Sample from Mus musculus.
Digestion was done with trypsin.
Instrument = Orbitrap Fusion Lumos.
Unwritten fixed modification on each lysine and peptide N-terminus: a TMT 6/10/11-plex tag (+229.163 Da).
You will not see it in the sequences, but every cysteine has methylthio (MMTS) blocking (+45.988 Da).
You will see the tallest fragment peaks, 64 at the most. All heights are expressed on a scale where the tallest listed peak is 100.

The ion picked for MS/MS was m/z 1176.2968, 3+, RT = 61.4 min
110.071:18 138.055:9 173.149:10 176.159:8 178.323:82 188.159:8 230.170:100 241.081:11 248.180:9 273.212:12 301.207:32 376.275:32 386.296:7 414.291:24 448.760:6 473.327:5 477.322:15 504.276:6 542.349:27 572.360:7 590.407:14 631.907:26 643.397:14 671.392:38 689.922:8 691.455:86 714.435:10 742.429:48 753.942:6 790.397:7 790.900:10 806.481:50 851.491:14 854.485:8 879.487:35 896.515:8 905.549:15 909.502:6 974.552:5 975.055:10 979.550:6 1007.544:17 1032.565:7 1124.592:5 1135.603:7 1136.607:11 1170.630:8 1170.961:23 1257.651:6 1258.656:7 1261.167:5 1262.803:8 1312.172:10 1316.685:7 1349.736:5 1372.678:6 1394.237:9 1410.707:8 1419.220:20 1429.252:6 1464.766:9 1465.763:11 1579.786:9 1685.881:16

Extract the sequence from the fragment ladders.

The 3+ precursor at m/z 1176.2968 corresponds to a neutral mass of 3525.869 Da.

y series, reading in from the C-terminus, initial value water plus a proton (19.018):
y1 376.275: +357.257 = K(+229.16)
y2 477.322: +101.047 = T
y3 590.407: +113.085 = L/I
y4 691.455: +101.048 = T
y5 806.481: +115.026 = tentatively D
y6 905.549: +99.068 = V
y7 1262.803: +357.254 = K(+229.16)
Last y ion to MH+: 2264.07 = unidentified residues

Here is the b series, read from the N-terminus and starting from a proton (1.007):
b1 301.207: +300.200 = A with the terminal +229.16
b2 414.291: +113.084 = L/I
b3 542.349: +128.058 = Q
b4 671.392: +129.043 = E
b5 742.429: +71.037 = A
b6 879.487: +137.058 = H
b7 1007.544: +128.057 = Q
b8 1135.603: +128.059 = Q
b10 1349.736: +214.133 = possibly L/I + T
b11 1464.766: +115.030 = D
b12 1579.786: +115.020 = D

Joining the ladders at b 1579.786 and y 1262.803: 685.29 = unidentified residues

That gives ALQEAHQQ[214.133 Da]DD[685.29 Da]KV[115.026 Da]TLTK; these steps do not settle the rest. Read L as L or I.

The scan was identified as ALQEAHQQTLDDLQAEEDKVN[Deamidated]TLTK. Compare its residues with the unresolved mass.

TL weighs 214.132, for the gap of 214.133.
LQAEED weighs 685.292, for the gap of 685.29.
N[Deamidated] weighs 115.027, for the gap of 115.026.
Peptide mass: 3525.877 Da (calculated).

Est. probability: 0.99
Fragment ions: y1 (376.275) | y2 (477.322) | y3 (590.407) | y4 (691.455) | y5 (806.481) | y6 (905.549) | y7 (1262.803) | y7++ (631.907) | y9++ (753.942) | y13++ (974.552) | b1 (301.207) | b2 (414.291) | b3 (542.349) | b4 (671.392) | b5 (742.429) | b6 (879.487) | b7 (1007.544) | b7++ (504.276) | b8 (1135.603) | b10 (1349.736) | b11 (1464.766) | b12 (1579.786) | b12++ (790.397) | y12-NH3++ (909.502) | a1 (273.212) | a2 (386.296) | a4 (643.397) | a5 (714.435) | a6 (851.491) | a7 (979.550) | prec-NH3+++ (1170.630) | int(DKV) (572.360) | immonium H (110.071) | cleaved tag (230.170) | b12++ M+1 (790.900) | y13++ M+1 (975.055) | prec-NH3+++ M+1 (1170.961) | b11 M+1 (1465.763)